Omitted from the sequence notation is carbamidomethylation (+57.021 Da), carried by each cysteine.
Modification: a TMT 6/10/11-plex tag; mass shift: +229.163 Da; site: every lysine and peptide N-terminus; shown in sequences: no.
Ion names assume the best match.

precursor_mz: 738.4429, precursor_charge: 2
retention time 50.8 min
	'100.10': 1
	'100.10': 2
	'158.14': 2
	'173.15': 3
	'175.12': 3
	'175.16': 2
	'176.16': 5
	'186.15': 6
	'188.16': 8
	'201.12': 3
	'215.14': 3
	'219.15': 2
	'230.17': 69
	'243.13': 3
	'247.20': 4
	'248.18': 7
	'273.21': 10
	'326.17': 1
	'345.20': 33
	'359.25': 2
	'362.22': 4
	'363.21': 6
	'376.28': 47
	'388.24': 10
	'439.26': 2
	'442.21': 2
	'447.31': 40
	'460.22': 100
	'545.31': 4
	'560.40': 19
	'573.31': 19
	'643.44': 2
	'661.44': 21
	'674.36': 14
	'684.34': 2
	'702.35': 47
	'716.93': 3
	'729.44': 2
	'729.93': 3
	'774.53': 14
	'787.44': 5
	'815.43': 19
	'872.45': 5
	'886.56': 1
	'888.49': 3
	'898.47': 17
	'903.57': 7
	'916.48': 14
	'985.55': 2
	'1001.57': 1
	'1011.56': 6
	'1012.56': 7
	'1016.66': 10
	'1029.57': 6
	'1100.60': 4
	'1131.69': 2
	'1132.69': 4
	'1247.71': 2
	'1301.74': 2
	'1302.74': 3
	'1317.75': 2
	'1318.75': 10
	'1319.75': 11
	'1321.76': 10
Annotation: 376.28 (y1+); 447.31 (y2+); 560.40 (y3+); 661.44 (y4+); 774.53 (y5+); 903.57 (y6+); 1016.66 (y7+); 1131.69 (y8+); 345.20 (b1+); 460.22 (b2+); 573.31 (b3+); 702.35 (b4+); 815.43 (b5+); 916.48 (b6+); 1029.57 (b7+); 1100.60 (b8+); 359.25 (y1-NH3+); 643.44 (y4-H2O+); 442.21 (b2-H2O+); 684.34 (b4-H2O+); 898.47 (b6-H2O+); 1011.56 (b7-H2O+); 545.31 (a3+); 674.36 (a4+); 787.44 (a5+); 888.49 (a6+); 1001.57 (a7+); 729.44 (parent-H2O++); 729.93 (parent-NH3++); 215.14 (LT internal); 243.13 (LE internal); 230.17 (cleaved tag); 1012.56 (b7-H2O+ M+1)
First choice: DDLELTLAK
ID confidence: 99%
Modifications: only the fixed ones | Chemical formula: C60[13C]8H116N12[15N]2O21 | Mass error: +4.3 ppm | Cleavages seen: 8 of 8 | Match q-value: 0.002 | Observed mass: 1474.871 Da

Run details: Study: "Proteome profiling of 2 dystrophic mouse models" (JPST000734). Organism: Mus musculus. The sample: strain: C57BL/6 background; material: tibialis anterior muscle; health: mixed: healthy and Duchenne muscular dystrophy models; multiplexed genotypes: wild type, mdx, mdx52 (3 mice each); fraction: IEF fraction 13. Proteolytic enzyme: trypsin. How were the spectra acquired? On Q Exactive, using HCD.